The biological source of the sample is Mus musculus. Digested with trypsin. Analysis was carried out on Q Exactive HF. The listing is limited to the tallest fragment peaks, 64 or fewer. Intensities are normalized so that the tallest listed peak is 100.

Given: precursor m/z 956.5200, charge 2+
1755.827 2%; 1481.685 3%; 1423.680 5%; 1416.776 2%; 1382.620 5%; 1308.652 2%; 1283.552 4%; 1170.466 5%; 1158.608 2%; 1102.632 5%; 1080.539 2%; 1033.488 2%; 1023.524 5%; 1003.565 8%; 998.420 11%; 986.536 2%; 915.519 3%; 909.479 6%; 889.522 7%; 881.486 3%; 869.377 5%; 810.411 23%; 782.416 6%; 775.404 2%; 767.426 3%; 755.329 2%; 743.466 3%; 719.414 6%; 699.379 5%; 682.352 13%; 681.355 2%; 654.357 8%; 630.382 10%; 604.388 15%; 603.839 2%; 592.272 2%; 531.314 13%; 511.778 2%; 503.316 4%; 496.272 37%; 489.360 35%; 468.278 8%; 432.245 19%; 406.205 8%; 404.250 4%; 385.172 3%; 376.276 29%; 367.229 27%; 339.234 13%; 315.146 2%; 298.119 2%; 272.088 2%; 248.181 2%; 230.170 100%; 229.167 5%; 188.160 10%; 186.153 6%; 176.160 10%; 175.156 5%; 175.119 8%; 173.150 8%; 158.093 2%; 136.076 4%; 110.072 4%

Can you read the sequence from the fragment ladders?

Precursor record: m/z 956.5200 | charge 2+ | neutral mass 1911.025 Da.

y series | from C-terminus | start H2O + H+ (19.018):
y1 376.276: +357.258 = K(+229.16)
y2 489.360: +113.084 = L/I
y3 604.388: +115.028 = D
y4 719.414: +115.026 = D
y6 889.522: +170.108 = a gap that could be A + V, or G + L/I
y7 1003.565: +114.043 = N
y8 1102.632: +99.067 = V
y10 1416.776: +314.144 = a gap that could be Q + W
From the last y ion up to MH+: 495.26 = a gap that could be E + H, after taking off the terminal +229.16

b ladder, read from the N-terminal end, beginning with a proton (1.007):
b1 367.229: +366.222 = H with the terminal +229.16
b2 496.272: +129.043 = E
b3 682.352: +186.080 = W
b4 810.411: +128.059 = Q
b5 909.479: +99.068 = V
b6 1023.524: +114.045 = N
b7 1080.539: +57.015 = G
b9 1308.652: +228.113 = a gap that could be D + L/I, or E + V, or M + P
b10 1423.680: +115.028 = D
Last b ion to whole peptide (MH+, less water): 470.34 = a gap that could be K(+229.16) + L/I

The complement of y 719.414 lies 113.09 from b 1080.539: L/I

It matches (+229.16)-HEWQVNGLDDIK(+229.16), which is 1911.026 Da by calculation. The steps do not tell L from I, so the letters chosen there are not shown by the ladders.

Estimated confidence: confident, 99%
Fragment annotation: y1 at 376.276 | y2 at 489.360 | y3 at 604.388 | y4 at 719.414 | y6 at 889.522 | y7 at 1003.565 | y8 at 1102.632 | y10 at 1416.776 | b1 at 367.229 | b2 at 496.272 | b3 at 682.352 | b4 at 810.411 | b5 at 909.479 | b6 at 1023.524 | b7 at 1080.539 | b9 at 1308.652 | b10 at 1423.680 | y7-NH3 at 986.536 | a1 at 339.234 | a2 at 468.278 | a3 at 654.357 | a4 at 782.416 | a5 at 881.486 | internal WQ at 315.146 | immonium H at 110.072 | intact tag at 230.170